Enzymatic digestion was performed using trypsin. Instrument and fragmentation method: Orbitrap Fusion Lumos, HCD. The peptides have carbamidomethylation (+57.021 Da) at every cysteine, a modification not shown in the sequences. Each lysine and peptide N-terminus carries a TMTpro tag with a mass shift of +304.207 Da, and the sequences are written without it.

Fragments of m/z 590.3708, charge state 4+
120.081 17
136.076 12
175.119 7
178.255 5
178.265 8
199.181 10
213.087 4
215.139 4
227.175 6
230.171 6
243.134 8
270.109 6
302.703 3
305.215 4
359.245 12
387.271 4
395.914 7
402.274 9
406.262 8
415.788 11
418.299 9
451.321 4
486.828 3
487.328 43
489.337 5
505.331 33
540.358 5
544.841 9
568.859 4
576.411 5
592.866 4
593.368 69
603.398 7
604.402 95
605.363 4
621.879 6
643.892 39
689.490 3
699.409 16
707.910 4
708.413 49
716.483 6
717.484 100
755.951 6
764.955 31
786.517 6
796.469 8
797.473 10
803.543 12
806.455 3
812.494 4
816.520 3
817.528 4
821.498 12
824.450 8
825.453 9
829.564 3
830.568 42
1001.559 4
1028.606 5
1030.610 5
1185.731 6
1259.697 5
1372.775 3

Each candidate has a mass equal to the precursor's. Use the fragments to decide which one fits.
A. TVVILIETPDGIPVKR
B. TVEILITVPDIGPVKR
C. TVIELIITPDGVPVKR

A - TVVILIETPDGIPVKR. b and y ions with a match: 17 for A, 10 for B and 5 for C.

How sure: confident
Fragment ions: y1 = 175.119; y4 = 803.543; y4^2 = 402.274; y6^2 = 487.328; y7^2 = 544.841; y8 = 1185.731; y8^2 = 593.368; y8^3 = 395.914; y9^2 = 643.892; y10^2 = 708.413; y11^2 = 764.955; y12^2 = 821.498; b1 = 406.262; b2 = 505.331; b3 = 604.402; b4 = 717.484; b5 = 830.568; y4-NH3 = 786.517; y10-H2O^2 = 699.409; y11-H2O^2 = 755.951; y12-H2O^2 = 812.494; a3 = 576.411; a4 = 689.490; internal IL-CO = 199.181; internal PD = 213.087; internal IE-CO = 215.139; internal IL = 227.175; internal IE = 243.134; internal PDG = 270.109; intact tag = 305.215